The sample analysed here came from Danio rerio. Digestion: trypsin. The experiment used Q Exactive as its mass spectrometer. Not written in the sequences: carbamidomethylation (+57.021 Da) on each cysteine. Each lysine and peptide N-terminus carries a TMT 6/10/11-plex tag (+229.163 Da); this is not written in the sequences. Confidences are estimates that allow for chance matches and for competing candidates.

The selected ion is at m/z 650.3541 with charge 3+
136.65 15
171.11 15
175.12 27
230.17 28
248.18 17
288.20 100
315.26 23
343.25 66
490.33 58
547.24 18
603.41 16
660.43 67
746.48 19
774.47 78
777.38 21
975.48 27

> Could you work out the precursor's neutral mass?
1948.040 Da, which is the difference m/z − 1.00728 multiplied by 3.

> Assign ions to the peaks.
int. IG = 171.11; y1+ = 175.12; whole tag = 230.17; y2+ = 288.20; a1+ = 315.26; b1+ = 343.25; b2+ = 490.33; b3+ = 603.41; b4+ = 660.43; a5+ = 746.48; b5+ = 774.47; y7+ = 777.38; y9+ = 975.48

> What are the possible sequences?
IFIGNLSPTSTADDLR
Probability correct: 0.99
Runners-up: n/a

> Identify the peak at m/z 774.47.
m/z 774.47 is labelled b5+, which refers to the first 5 residues (IFIGN), charge 1+.

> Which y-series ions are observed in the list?
y1, y2, y7 and y9.